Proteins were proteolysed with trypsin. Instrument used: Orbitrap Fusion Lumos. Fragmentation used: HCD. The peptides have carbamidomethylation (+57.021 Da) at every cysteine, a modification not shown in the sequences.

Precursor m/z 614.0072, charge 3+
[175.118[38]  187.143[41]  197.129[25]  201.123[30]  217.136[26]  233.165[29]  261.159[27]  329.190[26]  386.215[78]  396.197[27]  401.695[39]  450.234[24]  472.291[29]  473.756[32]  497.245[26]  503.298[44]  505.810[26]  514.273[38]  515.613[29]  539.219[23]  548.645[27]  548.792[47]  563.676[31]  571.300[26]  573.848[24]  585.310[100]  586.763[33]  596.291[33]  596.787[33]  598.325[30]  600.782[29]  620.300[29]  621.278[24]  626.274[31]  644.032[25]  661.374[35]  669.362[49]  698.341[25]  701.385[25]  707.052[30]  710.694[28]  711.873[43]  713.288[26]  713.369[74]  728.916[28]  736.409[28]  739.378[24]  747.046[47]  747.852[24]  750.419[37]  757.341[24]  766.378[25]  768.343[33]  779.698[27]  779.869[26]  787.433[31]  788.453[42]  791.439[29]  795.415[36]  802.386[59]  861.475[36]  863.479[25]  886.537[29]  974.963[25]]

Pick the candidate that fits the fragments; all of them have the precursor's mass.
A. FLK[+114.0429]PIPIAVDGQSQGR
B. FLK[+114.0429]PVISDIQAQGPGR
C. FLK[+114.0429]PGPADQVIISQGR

B. Per candidate, the matched b and y ions number 4 for A, 10 for B and 5 for C.

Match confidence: 0.99
Peak labels:
  175.118 y1
  233.165 a2
  261.159 b2
  329.190 y3
  386.215 y4
  497.245 y5-NH3
  503.298 b3
  514.273 y5
  571.300 y11^2
  585.310 y6
  669.362 y13^2
  713.369 y7